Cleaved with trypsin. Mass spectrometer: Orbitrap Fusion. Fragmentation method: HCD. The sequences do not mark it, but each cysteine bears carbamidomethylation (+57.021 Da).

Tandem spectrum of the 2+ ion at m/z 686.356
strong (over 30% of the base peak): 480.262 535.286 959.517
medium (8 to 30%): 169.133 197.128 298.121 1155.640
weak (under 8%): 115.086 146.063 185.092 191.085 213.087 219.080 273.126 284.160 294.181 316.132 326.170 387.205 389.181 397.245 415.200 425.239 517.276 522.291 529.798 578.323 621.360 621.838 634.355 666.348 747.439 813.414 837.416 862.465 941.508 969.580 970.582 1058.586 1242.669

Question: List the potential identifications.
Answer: M(+15.99)S(-18.01)PVPDLVPGSFK
P(correct): 90%
Lower-ranked matches: none

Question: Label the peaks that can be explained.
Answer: {"294.181": "y2", "535.286": "y5", "634.355": "y6", "747.439": "y7", "862.465": "y8", "959.517": "y9", "480.262": "y9++", "1058.586": "y10", "529.798": "y10++", "1155.640": "y11", "578.323": "y11++", "837.416": "b8", "517.276": "y5-H2O", "941.508": "y9-H2O", "169.133": "int. PV-CO", "185.092": "int. PD-CO", "197.128": "int. PV", "213.087": "int. PD", "326.170": "int. PDL", "389.181": "int. PGSF", "425.239": "int. VPDL", "522.291": "int. PVPDL", "621.360": "int. PVPDLV"}

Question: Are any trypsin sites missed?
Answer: None.

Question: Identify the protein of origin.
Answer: Fibrinogen alpha chain (Fga, P06399), residues 227 to 239 (shared; other genes: 1).

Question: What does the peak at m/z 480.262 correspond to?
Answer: The ion y9++ accounts for m/z 480.262: the last 9 residues (PDLVPGSFK), charge 2+.

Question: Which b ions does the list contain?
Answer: b8.